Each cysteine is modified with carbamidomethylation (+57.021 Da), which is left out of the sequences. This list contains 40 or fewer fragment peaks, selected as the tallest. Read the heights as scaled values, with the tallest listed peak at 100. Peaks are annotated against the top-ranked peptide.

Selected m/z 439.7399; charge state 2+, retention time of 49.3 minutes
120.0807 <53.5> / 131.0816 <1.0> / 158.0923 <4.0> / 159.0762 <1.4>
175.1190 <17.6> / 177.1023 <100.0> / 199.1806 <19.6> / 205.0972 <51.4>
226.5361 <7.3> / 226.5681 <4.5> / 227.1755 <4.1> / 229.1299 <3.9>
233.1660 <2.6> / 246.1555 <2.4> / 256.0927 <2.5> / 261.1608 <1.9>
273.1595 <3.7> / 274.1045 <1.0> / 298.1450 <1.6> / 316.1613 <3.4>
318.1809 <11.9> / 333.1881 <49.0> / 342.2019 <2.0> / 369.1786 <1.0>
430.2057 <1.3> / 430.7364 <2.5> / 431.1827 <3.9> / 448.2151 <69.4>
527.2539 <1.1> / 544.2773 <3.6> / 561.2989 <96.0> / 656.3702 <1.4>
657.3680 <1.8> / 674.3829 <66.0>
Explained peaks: 175.1190 y1+ +R; 246.1555 y2+ +A; 333.1881 y3+ +S; 448.2151 y4+ +D; 561.2989 y5+ +L; 674.3829 y6+ +L; 205.0972 b2+ +GF; 318.1809 b3+ +L; 158.0923 y1-NH3+; 229.1299 y2-NH3+; 316.1613 y3-NH3+; 430.2057 y4-H2O+; 544.2773 y5-NH3+; 656.3702 y6-H2O+; 177.1023 a2+; 430.7364 precursor-H2O++; 131.0816 int(SA-CO); 159.0762 int(SA); 199.1806 int(LL-CO); 227.1755 int(LL); 233.1660 int(FL-CO); 256.0927 int(DSA-H2O); 261.1608 int(FL); 274.1045 int(DSA); 342.2019 int(LLD); 120.0807 Imm-F
Candidates:
  GFLLDSAR | 99%
Explained intensity: 96%
Backbone bonds with an ion: 6 of 7
From protein: Beta-hexosaminidase (FOMPIDRAFT_129075, S8EE03)
Precursor neutral mass: 877.465 Da
Stretches of unproven order: G1-F2

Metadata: Sample: Fomitopsis pinicola. The proteins underwent trypsin digestion. The mass spectrometer used for acquisition was Orbitrap Exploris 480.